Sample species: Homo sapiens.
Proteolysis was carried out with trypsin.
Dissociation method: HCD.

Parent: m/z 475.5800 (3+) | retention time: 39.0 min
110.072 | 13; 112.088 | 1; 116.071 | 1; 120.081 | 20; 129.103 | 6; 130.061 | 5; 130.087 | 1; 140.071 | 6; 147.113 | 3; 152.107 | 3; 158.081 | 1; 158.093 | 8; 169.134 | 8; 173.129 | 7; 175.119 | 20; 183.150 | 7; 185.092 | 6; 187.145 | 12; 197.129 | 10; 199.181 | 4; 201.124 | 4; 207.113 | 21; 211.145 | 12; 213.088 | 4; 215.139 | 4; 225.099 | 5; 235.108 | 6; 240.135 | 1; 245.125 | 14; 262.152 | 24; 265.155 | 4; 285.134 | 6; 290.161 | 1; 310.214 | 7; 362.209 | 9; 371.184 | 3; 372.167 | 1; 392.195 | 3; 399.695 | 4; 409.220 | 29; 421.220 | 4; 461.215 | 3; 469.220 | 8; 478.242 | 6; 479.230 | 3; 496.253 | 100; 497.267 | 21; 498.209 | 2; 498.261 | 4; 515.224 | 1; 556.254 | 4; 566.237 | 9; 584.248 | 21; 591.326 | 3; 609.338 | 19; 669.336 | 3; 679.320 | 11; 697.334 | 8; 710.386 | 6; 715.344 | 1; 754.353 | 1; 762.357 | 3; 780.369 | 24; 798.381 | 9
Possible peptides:
* ETFHSLTISFSR, secure, 99%
Mods: none
Elemental formula: C64H97N17O20
Calculated monoisotopic mass: 1423.7096 Da
Backbone bonds with an ion: 7 of 11
Protein: DNA polymerase epsilon catalytic subunit A (POLE, Q07864)
Observed mass: 1423.718 Da
Assigned peaks: 110.072 = immonium H, 112.088 = immonium R-NH3, 120.081 = immonium F, 158.093 = y_1-NH3, 173.129 = SL-CO internal, 175.119 = y_1, 187.145 = LT-CO internal, 197.129 = LT-H2O internal, 201.124 = SL internal, 207.113 = SF-CO internal, 213.088 = b_2-H2O, 215.139 = LT internal, 225.099 = HS internal, 235.108 = SF internal, 245.125 = y_2-NH3, 262.152 = y_2, 285.134 = FH internal, 372.167 = FHS internal, 392.195 = y_3-NH3, 399.695 = b_7-H2O^2, 409.220 = y_3, 478.242 = y_4-H2O, 479.230 = y_4-NH3, 496.253 = y_4, 515.224 = b_4, 584.248 = b_5-H2O, 591.326 = y_5-H2O, 609.338 = y_5, 697.334 = b_6-H2O, 710.386 = y_6, 715.344 = b_6, 798.381 = b_7-H2O